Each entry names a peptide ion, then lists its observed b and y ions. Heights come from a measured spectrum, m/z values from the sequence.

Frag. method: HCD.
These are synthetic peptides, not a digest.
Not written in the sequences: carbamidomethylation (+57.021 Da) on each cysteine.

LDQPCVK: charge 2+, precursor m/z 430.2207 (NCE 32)
147.113 48 y1
229.118 22 b2
246.181 11 y2
406.212 17 y3
503.265 100 y4
631.323 14 y5
746.350 48 y6

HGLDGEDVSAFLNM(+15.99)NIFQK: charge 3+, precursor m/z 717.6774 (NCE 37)
147.113 37 y1
195.088 15 b2
275.171 14 y2
308.172 13 b3
422.240 45 y3
423.199 23 b4
455.699 13 b9^2
480.220 13 b5
609.263 33 b6
649.367 16 y5
724.290 100 b7
796.402 17 y6
823.358 24 b8
910.445 34 y7
981.427 40 b10
1023.529 14 y8
1128.496 17 b11

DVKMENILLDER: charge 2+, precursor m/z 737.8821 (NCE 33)
175.119 38 y1
215.103 6 b2
304.162 100 y2
343.198 7 b3
419.188 19 y3
472.250 2 b8^2
474.238 25 b4
501.267 1 y8^2
532.273 24 y4
603.281 11 b5
630.834 85 y10^2
645.357 52 y5
680.369 21 y11^2
717.324 3 b6
758.441 20 y6
830.408 5 b7
872.484 41 y7
943.492 2 b8
1001.526 69 y8
1056.576 3 b9
1132.567 98 y9
1171.603 4 b10
1260.662 14 y10